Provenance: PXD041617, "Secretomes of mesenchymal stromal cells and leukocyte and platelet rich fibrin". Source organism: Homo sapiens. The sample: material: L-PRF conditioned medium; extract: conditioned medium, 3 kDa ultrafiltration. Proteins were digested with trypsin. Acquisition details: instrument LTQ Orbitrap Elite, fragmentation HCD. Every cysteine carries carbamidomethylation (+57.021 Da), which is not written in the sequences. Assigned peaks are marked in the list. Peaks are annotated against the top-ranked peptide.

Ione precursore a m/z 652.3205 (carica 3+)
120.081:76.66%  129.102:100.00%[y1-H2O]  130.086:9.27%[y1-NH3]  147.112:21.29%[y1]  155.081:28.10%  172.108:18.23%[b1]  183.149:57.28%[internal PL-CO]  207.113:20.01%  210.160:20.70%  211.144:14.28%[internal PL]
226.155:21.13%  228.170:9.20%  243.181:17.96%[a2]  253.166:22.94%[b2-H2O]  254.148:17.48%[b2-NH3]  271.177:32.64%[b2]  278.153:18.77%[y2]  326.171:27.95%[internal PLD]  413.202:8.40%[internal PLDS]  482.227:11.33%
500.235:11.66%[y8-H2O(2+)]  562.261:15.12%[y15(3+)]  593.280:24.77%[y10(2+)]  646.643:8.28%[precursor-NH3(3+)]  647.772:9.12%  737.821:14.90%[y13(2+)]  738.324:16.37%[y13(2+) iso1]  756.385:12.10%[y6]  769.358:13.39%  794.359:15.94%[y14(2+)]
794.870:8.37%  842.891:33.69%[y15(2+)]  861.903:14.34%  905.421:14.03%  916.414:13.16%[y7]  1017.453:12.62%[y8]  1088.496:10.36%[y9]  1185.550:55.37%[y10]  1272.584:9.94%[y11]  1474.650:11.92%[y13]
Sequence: [Carbamyl]-KVPLDSSPATCHNNIMK (90%)
Calculated monoisotopic mass: 1953.9401 Da | Share of listed intensity explained: 72% | Bond coverage: 12 of 16 | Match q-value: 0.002 | Protein match: von Willebrand factor (VWF, P04275) | Protein positions: 1036-1052 | Species: Homo sapiens | Order not fixed by the main ion series: D5-S6, H12-I15